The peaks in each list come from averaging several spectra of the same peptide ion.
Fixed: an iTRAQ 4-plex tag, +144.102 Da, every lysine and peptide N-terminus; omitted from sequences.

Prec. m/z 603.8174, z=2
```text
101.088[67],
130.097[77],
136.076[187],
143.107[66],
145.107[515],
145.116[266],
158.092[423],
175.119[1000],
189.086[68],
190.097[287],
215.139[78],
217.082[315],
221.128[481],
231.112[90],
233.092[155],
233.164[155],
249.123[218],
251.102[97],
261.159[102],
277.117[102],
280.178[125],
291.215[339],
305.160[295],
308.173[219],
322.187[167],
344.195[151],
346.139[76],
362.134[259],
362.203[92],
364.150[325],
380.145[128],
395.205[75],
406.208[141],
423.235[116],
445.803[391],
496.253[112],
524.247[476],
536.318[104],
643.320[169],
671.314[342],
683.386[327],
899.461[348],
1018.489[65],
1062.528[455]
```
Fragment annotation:
175.119 y1
322.187 y2
423.235 y3
536.318 y4
683.386 y5
899.461 y7
308.173 b1
395.205 b2
524.247 b3
671.314 b4
158.092 y1-NH3
305.160 y2-NH3
406.208 y3-NH3
280.178 a1
496.253 a3
643.320 a4
189.086 int(SE-CO)
215.139 int(LT)
217.082 int(SE)
221.128 int(TF-CO)
231.112 int(TF-H2O)
233.164 int(FL-CO)
249.123 int(TF)
261.159 int(FL)
277.117 int(EF)
344.195 int(FLT-H2O)
346.139 int(SEF-H2O)
362.203 int(FLT)
364.150 int(SEF)
136.076 immonium Y
145.107 cleaved tag
Assignment: YSEFLTFR
Probability correct: 99%
Molecular formula: C55[13C]3H83N12[15N]O15 | Cleavages seen: 7 of 7 | Source protein: Photosystem I P700 chlorophyll a apoprotein A1 (psaA, P56766) | Position in protein: 269-276 | Residues whose order the peaks leave open: none

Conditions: The sample was taken from Arabidopsis thaliana. The data were collected using HCD fragmentation.